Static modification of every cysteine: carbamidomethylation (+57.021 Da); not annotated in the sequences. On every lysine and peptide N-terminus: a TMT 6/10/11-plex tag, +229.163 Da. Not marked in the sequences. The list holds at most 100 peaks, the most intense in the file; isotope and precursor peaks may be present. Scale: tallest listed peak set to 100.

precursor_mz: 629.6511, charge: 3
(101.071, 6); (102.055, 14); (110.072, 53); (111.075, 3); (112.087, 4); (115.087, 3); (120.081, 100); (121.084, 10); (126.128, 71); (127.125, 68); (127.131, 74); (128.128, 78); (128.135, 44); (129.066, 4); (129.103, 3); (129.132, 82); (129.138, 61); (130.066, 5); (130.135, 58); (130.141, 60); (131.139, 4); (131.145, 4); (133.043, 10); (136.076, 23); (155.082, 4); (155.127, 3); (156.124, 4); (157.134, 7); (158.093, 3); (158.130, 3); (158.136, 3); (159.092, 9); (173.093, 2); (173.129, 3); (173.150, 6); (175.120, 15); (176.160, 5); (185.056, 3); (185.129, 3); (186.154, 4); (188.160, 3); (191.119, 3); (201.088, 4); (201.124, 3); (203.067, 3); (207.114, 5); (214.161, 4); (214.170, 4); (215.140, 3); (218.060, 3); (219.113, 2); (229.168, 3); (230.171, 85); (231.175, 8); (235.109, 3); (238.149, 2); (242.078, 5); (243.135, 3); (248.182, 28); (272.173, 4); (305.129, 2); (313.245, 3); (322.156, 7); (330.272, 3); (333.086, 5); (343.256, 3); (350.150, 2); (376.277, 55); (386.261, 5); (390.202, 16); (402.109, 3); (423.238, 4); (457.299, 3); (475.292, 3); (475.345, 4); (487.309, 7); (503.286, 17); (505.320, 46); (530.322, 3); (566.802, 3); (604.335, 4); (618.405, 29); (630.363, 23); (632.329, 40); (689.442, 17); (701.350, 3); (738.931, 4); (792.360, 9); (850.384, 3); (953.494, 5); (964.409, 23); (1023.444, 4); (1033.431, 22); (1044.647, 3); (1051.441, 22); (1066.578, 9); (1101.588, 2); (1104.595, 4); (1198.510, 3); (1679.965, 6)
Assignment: CLECGDSFALEK
Probability: 99%
Modified residues: only the fixed ones | Molecular formula: C75[13C]8H133N17[15N]2O26S2 | Theoretical neutral mass: 1885.9320 Da | Error: -0.3 ppm | Matched intensity: 78% | Bond coverage: 10 of 11 | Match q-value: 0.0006 | Source protein: Zinc finger protein 532 (ZNF532, Q9HCE3) | Residues: 618-629 | Protein's organism: Homo sapiens | Stretches of unproven order: G5-D6
Fragment matches: 376.277 is y1; 505.320 is y2; 618.405 is y3; 689.442 is y4; 390.202 is b1; 503.286 is b2; 632.329 is b3; 792.360 is b4; 964.409 is b6; 1051.441 is b7; 1198.510 is b8; 487.309 is y2-H2O; 1033.431 is b7-H2O; 475.292 is a2; 604.335 is a3; 1023.444 is a7; 157.134 is internal AL-CO; 185.056 is internal DS-H2O; 185.129 is internal AL; 191.119 is internal FA-CO; 203.067 is internal DS; 207.114 is internal SF-CO; 215.140 is internal LE-CO; 218.060 is internal CG; 219.113 is internal FA; 235.109 is internal SF; 243.135 is internal LE; 333.086 is internal CGD; 102.055 is imm E; 120.081 is imm F; 133.043 is imm C(cam); 230.171 is tag ion; 126.128 is reporter ion; 127.125 is reporter ion; 127.131 is reporter ion; 128.128 is reporter ion; 128.135 is reporter ion; 129.132 is reporter ion; 129.138 is reporter ion; 130.135 is reporter ion; 130.141 is reporter ion; 131.139 is reporter ion; 131.145 is reporter ion; 121.084 is imm F isotope; 231.175 is tag ion isotope

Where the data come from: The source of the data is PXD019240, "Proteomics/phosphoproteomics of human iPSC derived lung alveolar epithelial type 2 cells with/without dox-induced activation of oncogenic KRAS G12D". The origin of the sample is Homo sapiens. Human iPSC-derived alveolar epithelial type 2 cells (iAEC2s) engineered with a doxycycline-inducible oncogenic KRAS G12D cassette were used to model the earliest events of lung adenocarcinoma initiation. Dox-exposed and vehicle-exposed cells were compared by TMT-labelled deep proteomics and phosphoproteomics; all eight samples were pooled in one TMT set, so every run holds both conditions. Experimental condition: strain: iPSC line with NKX2-1 GFP and SFTPC tdTomato reporters; material: iPSC-derived alveolar epithelial type 2 cells; genotype: doxycycline-inducible KRAS G12D in AAVS1; extract: whole proteome; tmt mix: doxycycline vs vehicle. Digestion of the proteins employed trypsin. MS/MS acquired on Q Exactive HF-X. Fragment m/z values are singly charged equivalents where a charge could be assigned, and as recorded otherwise.